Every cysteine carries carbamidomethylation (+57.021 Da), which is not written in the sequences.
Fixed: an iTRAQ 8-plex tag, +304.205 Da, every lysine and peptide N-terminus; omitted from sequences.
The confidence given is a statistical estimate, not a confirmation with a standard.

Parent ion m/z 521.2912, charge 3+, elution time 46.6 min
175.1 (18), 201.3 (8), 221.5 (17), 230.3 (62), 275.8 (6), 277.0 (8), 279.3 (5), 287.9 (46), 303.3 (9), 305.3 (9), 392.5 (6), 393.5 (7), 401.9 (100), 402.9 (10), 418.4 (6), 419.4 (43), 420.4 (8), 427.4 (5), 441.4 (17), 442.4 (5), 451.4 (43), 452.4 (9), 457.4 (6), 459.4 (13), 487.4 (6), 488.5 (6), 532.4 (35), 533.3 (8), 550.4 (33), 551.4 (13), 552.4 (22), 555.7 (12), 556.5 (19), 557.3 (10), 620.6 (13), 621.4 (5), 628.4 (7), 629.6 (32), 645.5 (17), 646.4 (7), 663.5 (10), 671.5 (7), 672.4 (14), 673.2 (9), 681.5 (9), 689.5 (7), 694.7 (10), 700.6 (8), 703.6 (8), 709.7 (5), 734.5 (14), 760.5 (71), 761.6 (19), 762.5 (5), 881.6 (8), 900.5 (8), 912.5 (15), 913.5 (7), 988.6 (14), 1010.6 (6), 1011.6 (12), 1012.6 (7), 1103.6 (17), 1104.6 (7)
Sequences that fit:
  NLIDLDDQRR: almost certain, 99%
PTMs: only the fixed ones; Molecular formula: C58[13C]7H112N21[15N]O22; Error: -0.6 ppm; Intensity explained: 59%; Bonds covered: 8 of 9; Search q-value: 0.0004
Peak labels: 401.9 y6²⁺, 760.5 b4, 230.3 y3²⁺, 287.9 y4²⁺, 419.4 b1, 532.4 b2, 552.4 b7²⁺, 761.6 b4+i, 556.5 y4-H2O, 175.1 y1, 441.4 y3-H2O, 1103.6 b7, 645.5 b3, 672.4 y5-NH3, 988.6 b6, 459.4 y3 or y7²⁺, 694.7 b9²⁺, 900.5 y7-NH3, 420.4 b1+i, 533.3 b2+i, 646.4 b3+i, 671.5 y5-H2O, 628.4 b3-NH3, 1104.6 b7+i, 689.5 y5

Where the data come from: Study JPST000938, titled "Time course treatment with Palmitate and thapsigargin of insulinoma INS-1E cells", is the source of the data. Material from Rattus rattus was analysed. The sample: material: INS-1E insulinoma cells; strain: INS-1E. Proteins were digested with trypsin. These are CID spectra acquired on LTQ Orbitrap Velos. Expect fragment mass errors of up to 0.5 m/z.